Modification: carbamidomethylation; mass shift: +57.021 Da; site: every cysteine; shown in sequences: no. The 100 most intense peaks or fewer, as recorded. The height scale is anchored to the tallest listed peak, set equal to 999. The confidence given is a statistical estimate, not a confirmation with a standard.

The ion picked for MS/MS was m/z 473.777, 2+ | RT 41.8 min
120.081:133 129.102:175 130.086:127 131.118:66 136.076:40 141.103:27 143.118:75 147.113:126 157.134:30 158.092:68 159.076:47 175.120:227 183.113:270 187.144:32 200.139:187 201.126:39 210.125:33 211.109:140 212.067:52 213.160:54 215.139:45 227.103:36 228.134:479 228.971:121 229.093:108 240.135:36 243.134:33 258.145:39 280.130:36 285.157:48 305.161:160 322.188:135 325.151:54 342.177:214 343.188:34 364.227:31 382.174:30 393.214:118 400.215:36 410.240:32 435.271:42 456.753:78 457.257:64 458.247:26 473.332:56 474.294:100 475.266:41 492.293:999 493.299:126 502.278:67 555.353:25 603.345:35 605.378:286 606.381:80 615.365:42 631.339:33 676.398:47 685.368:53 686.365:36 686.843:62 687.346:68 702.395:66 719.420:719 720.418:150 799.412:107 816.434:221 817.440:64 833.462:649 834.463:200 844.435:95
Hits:
- INNIGIFR [99%]
Mods: none | Chemical formula: C43H71N13O11 | Monoisotopic mass: 945.5396 Da
Peaks accounted for: 120.081 (F immonium), 158.092 (y1-NH3), 175.120 (y1), 200.139 (a2), 210.125 (b2-H2O), 211.109 (b2-NH3), 228.134 (b2), 229.093 (int NN), 285.157 (int NIG), 305.161 (y2-NH3), 322.188 (y2), 325.151 (b3-NH3), 342.177 (b3), 435.271 (y3), 492.293 (y4), 493.299 (y4 iso1), 605.378 (y5), 606.381 (y5 iso1), 702.395 (y6-NH3), 719.420 (y6), 720.418 (y6 iso1), 816.434 (y7-NH3), 817.440 (y7-NH3 iso1), 833.462 (y7), 834.463 (y7 iso1)

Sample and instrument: Sample conditions: organism: Metallosphaera javensis and Candidatus Micrarchaeota ARM-1; material: whole cells; treatment: co-culture with symbiont ARM-1. The sample was digested using trypsin. How were the spectra acquired? On Orbitrap Exploris 480, using HCD.